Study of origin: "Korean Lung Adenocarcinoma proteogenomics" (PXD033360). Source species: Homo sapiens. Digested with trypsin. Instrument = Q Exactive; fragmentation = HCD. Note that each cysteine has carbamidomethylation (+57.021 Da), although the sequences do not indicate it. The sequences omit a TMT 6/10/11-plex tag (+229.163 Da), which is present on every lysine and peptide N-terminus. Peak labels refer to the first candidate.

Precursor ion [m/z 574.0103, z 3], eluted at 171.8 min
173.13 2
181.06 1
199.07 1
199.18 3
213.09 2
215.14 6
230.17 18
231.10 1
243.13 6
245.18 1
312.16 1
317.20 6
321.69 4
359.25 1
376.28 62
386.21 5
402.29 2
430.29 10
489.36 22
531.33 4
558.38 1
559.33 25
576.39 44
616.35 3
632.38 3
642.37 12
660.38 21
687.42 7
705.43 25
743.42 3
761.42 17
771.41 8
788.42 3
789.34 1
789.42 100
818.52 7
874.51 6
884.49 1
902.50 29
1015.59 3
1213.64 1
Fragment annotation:
y(1)	376.28
y(2)	489.36
y(2)^2	245.18
y(3)	576.39
y(4)	705.43
y(5)	818.52
b(1)	317.20
b(2)	430.29
b(3)	559.33
b(4)	660.38
b(5)	789.42
b(6)	902.50
b(7)	1015.59
y(1)-17	359.25
y(3)-18	558.38
y(4)-18	687.42
b(4)-18	642.37
b(5)-18	771.41
b(6)-18	884.49
a(2)	402.29
a(3)	531.33
a(4)	632.38
a(5)	761.42
a(6)	874.51
int. ET-18	213.09
int. LE-28	215.14
int. ET	231.10
int. LE	243.13
whole tag	230.17
Best candidate: SLETEILESLK (confidence 99%)
Mods: only the fixed ones; Elemental formula: C71[13C]8H136N14[15N]2O25; Precursor error: +1.1 ppm; Backbone bonds with an ion: 10 of 10; Protein match: Nestin (NES, P48681); Protein positions: 820-830; Taxon: Homo sapiens; Neutral mass: 1719.009 Da